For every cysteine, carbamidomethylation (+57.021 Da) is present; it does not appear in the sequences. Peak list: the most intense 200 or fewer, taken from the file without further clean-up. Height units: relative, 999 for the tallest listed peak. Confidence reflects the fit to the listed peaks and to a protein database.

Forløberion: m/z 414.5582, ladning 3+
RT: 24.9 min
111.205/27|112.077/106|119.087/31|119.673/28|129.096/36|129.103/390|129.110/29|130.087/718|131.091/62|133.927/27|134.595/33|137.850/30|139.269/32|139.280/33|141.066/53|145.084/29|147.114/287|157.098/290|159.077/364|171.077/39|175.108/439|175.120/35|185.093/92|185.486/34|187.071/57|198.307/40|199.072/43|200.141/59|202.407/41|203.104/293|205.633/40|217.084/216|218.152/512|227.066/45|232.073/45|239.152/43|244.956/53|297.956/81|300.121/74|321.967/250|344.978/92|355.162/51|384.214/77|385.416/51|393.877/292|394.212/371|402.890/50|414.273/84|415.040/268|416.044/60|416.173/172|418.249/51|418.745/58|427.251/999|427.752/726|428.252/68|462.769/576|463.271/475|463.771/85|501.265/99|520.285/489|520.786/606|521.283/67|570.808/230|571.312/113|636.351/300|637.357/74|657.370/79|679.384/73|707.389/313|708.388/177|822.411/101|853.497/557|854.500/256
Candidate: TTDAPVRPGEAK, 99%
Modified residues: none
Chemical formula: C52H88N16O19
Precursor mass error: +9.3 ppm
Intensity explained: 71%
Order taken from the database: P5-V6, R7-E10
Peak annotations: 427.251 -> y8^2, 427.752 -> y8^2 M+1, 130.087 -> y1-17, 520.786 -> y10^2 M+1, 462.769 -> y9^2, 853.497 -> y8, 218.152 -> y2, 520.285 -> y10^2, 463.271 -> y9^2 M+1, 175.108 -> a2, 129.103 -> y1-18, 159.077 -> internal-DA-28, 636.351 -> internal-PVRPGE, 203.104 -> b2, 147.114 -> y1, 854.500 -> y8 M+1, 570.808 -> y11^2, 217.084 -> internal-TD, 571.312 -> y11^2 M+1, 185.093 -> b2-18, 463.771 -> y9^2 M+2, 657.370 -> y6, 637.357 -> internal-PVRPGE M+1, 300.121 -> b3-18, 428.252 -> y8^2 M+2, 521.283 -> y10^2 M+2, 131.091 -> y1-17 M+1, 200.141 -> y2-18, 187.071 -> internal-DA, 418.249 -> y8-18^2, 355.162 -> internal-PGEA, 199.072 -> internal-TD-18

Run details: The specimen is from Homo sapiens. MS/MS fragmentation: HCD.